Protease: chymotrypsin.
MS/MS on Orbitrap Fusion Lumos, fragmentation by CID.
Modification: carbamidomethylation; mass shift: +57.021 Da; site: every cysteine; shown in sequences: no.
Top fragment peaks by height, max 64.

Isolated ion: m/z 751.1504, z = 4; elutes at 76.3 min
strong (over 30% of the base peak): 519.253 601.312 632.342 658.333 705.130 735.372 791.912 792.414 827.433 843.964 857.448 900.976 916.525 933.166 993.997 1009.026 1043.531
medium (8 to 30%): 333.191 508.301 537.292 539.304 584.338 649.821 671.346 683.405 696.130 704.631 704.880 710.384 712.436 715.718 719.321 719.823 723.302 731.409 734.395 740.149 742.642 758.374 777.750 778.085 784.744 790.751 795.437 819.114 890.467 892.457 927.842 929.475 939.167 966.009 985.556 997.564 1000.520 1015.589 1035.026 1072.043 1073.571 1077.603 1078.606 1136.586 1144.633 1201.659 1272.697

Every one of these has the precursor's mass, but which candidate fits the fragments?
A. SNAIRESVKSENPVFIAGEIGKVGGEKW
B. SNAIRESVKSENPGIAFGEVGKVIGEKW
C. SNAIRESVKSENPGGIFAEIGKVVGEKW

Option: B; peptide: SNAIRESVKSENPGIAFGEVGKVIGEKW. The counts of b and y ions that match are 16 for A, 30 for B and 22 for C.

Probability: 0.99
Explained peaks:
- 333.191: y2
- 519.253: y4
- 632.342: y5
- 731.409: y6
- 916.525: y8
- 1015.589: y9
- 508.301: y9 2+
- 1144.633: y10
- 1201.659: y11
- 710.384: y13 2+
- 795.437: y15 2+
- 843.964: y16 2+
- 1009.026: y19 2+
- 715.718: y20 3+
- 777.750: y22 3+
- 671.346: b6
- 758.374: b7
- 857.448: b8
- 601.312: b11 2+
- 658.333: b12 2+
- 735.372: b14 2+
- 791.912: b15 2+
- 827.433: b16 2+
- 929.475: b18 2+
- 993.997: b19 2+
- 1043.531: b20 2+
- 1072.043: b21 2+
- 790.751: b23 3+
- 890.467: b26 3+
- 933.166: b27 3+
- 649.821: b12-NH3 2+
- 892.457: b17-NH3 2+
- 1035.026: b20-NH3 2+
- 778.085: y22 3+ 13C
- 792.414: b15 2+ 13C